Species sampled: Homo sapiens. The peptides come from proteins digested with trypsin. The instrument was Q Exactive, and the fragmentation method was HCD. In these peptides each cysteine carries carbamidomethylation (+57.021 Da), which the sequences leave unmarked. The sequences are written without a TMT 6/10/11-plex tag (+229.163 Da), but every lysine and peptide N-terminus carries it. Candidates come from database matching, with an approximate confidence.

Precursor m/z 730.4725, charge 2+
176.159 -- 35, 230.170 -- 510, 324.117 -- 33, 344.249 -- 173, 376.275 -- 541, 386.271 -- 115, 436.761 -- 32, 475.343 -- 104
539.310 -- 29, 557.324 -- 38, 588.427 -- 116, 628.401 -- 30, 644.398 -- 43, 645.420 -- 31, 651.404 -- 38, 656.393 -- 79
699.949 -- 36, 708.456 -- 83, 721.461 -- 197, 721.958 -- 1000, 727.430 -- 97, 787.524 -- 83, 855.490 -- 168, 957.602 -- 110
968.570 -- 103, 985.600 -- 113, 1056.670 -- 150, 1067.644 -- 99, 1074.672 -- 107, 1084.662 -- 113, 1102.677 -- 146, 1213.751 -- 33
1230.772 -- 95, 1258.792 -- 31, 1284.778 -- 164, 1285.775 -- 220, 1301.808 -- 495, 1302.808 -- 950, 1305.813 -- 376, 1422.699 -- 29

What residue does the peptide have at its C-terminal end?
Lysine, symbol K.

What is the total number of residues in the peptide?
Number of residues: 9.

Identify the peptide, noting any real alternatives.
#1 RSTVAQLVK: 0.99

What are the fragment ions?
376.275 (y_1), 475.343 (y_2), 588.427 (y_3), 787.524 (y_5), 1074.672 (y_8), 386.271 (b_1), 436.761 (b_6++), 985.600 (b_7), 1084.662 (b_8), 1056.670 (y_8-H2O), 557.324 (b_3-NH3), 656.393 (b_4-NH3), 727.430 (b_5-NH3), 855.490 (b_6-NH3), 968.570 (b_7-NH3), 1067.644 (b_8-NH3), 957.602 (a_7), 721.461 (precursor-H2O++), 721.958 (precursor-NH3++), 230.170 (cleaved tag)

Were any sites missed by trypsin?
1 found, after R1.

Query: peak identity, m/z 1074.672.
m/z: 1074.672 | Ion: y_8 | Description: the last 8 residues (STVAQLVK), charge 1+

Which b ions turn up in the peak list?
b1, b6, b7 and b8.